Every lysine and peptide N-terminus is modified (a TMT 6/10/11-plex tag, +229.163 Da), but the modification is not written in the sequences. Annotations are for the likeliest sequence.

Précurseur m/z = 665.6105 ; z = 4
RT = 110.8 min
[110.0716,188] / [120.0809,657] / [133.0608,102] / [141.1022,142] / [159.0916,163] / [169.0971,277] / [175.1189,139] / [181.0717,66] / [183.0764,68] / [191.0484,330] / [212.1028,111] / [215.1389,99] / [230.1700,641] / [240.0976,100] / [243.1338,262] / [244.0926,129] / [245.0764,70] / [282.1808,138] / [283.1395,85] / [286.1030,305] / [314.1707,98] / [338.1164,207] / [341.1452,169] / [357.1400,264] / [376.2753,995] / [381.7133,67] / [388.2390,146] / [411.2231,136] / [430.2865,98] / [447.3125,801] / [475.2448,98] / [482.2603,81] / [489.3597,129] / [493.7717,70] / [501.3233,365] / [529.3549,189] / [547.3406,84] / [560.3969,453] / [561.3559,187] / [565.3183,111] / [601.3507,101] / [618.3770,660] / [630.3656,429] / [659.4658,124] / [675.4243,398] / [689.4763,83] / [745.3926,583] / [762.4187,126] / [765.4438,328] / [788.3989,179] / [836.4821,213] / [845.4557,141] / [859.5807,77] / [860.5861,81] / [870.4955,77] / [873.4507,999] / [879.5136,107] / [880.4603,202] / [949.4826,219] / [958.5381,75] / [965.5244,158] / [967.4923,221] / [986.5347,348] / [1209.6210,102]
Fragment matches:
y1: 376.2753
y2: 447.3125
y3: 561.3559
y4: 618.3770
y5: 765.4438
y6: 836.4821
y7: 965.5244
b2: 388.2390
b3: 501.3233
b4: 630.3656
b5: 745.3926
b6: 873.4507
b7: 986.5347
y2-17: 430.2865
y4-17: 601.3507
a6: 845.4557
a7: 958.5381
PA-28 internal: 141.1022
PA internal: 169.0971
NP internal: 212.1028
TL internal: 215.1389
LE internal: 243.1338
DQ internal: 244.0926
ED internal: 245.0764
PAL internal: 282.1808
ANP internal: 283.1395
IEA internal: 314.1707
PALE internal: 411.2231
PALEA internal: 482.2603
Imm-F: 120.0809
tag ion: 230.1700
Proposed peptide: GTLEDQIIEANPALEAFGNAK
Chance of being right: 98%
PTMs: only the fixed ones; Precursor mass error: -5.3 ppm; Intensity explained: 64%; Cleavages seen: 13 of 20; Order not shown by the fragments: G1-T2, I8-L14
Likely co-fragmented peptide: FTSVTDSLEQVLAK (3+, m/z 666.05): y3 560.3969, b3 565.3183, y4 659.4658, b6 880.4603, b7 967.4923, b9 1209.6210

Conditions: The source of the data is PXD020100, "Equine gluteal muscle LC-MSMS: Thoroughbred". Origin (species): Equus caballus. The study asks which muscle proteins and pathways underlie susceptibility to recurrent exertional rhabdomyolysis in Thoroughbred racehorses. Gluteus medius biopsies from race-trained mares taken after exercise were compared between healthy controls and RER-susceptible horses (between episodes) by TMT-labelled quantitative proteomics; dantrolene-treated susceptible horses were studied by RNA-seq. The single deposited run is a merged TMT11 multiplex containing all samples. Snap-frozen gluteus medius lysed in RIPA with protease inhibitors, FASP trypsin digestion, TMT11 labelling, fractionation, 125 min PepMap RSLC nanoLC, Q Exactive HF-X, top-20 HCD (120k MS1, 45k MS2). Digestion of the proteins employed trypsin.